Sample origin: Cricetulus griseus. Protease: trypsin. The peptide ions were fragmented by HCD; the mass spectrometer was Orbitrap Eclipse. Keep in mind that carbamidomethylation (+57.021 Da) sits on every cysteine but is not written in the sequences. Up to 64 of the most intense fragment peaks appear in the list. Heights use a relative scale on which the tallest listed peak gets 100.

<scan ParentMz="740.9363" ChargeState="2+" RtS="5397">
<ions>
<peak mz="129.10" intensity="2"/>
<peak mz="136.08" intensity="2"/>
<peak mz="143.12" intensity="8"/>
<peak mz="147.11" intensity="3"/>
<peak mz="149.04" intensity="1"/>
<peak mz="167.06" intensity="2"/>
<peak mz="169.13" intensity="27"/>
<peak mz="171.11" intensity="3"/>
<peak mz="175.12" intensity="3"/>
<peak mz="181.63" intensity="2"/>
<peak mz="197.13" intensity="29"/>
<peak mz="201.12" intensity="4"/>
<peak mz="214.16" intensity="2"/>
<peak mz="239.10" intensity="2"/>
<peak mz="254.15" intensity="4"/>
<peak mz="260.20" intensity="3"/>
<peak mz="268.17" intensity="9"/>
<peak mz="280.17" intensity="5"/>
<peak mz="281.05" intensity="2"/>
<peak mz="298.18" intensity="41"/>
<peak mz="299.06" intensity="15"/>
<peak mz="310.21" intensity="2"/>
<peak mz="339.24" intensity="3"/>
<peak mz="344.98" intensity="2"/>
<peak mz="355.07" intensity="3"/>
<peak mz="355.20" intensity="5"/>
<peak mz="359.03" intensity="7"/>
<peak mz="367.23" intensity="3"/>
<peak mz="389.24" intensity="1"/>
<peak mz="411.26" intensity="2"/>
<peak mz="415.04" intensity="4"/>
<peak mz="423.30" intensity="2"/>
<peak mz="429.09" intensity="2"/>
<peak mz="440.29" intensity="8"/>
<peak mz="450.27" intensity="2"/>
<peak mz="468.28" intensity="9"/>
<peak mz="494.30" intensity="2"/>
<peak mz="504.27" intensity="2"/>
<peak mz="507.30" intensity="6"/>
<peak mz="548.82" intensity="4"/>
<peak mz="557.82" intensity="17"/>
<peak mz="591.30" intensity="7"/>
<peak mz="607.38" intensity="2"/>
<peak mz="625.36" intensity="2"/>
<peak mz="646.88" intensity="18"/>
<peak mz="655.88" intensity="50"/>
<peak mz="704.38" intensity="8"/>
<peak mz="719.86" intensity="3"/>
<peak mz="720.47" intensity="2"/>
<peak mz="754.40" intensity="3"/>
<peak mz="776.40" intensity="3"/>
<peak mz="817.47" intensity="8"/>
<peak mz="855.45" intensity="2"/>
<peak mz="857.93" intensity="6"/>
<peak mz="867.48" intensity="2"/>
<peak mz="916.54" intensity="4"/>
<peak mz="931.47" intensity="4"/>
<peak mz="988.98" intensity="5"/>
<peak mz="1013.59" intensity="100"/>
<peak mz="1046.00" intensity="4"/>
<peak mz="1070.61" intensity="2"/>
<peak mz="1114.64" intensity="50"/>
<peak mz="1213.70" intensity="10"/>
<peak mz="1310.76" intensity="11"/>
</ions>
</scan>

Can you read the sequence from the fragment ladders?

The uncharged mass of the precursor at m/z 740.9363 (2+) is 1479.858 Da.

The y-ion series, read from the C-terminus, with a start of 19.018 (water plus a proton):
y1 147.11: +128.09 = K
y2 260.20: +113.09 = L/I
y3 389.24: +129.04 = E
y4 504.27: +115.03 = D
y5 591.30: +87.03 = S
y6 704.38: +113.08 = L/I
y7 817.47: +113.09 = L/I
y8 916.54: +99.07 = V
y9 1013.59: +97.05 = P
y10 1114.64: +101.05 = T
y11 1213.70: +99.06 = V
y12 1310.76: +97.06 = P
From the last y ion up to MH+: 170.11 = perhaps A + V, or G + L/I (order unknown)

b ions: N-terminus first, starting mass one proton (1.007):
b2 171.11: +170.10 = perhaps A + V, or G + L/I (order unknown)
b3 268.17: +97.06 = P
b4 367.23: +99.06 = V
b5 468.28: +101.05 = T

The steps fix [170.10 Da]PVTPVLLSDELK, where a mass stands for residues that they leave open. Each L may be isoleucine.

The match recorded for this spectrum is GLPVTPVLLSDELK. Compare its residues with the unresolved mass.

The gap of 170.10 is GL, calculated 170.106.
Whole peptide: calculated 1479.855 Da, measured 1479.858.

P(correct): 99%
Ions assigned:
y1 +K	147.11
y2 +L	260.20
y3 +E	389.24
y4 +D	504.27
y5 +S	591.30
y6 +L	704.38
y7 +L	817.47
y8 +V	916.54
y9 +P	1013.59
y9^2+	507.30
y10 +T	1114.64
y10^2+	557.82
y11 +V	1213.70
y12 +P	1310.76
y12^2+	655.88
b2 +GL	171.11
b3 +P	268.17
b4 +V	367.23
b5 +T	468.28
y1-18	129.10
y10-18^2+	548.82
y12-18^2+	646.88
b5-18	450.27
a2	143.12
a4	339.24
a5	440.29
int PV-28	169.13
int PV	197.13
int VT	201.12
int PVT-18	280.17
int PVT	298.18
int LPV	310.21
int LPVT	411.26
int PVLL	423.30
int PVTPV	494.30
int PVTPVL	607.38
int PVLLSD	625.36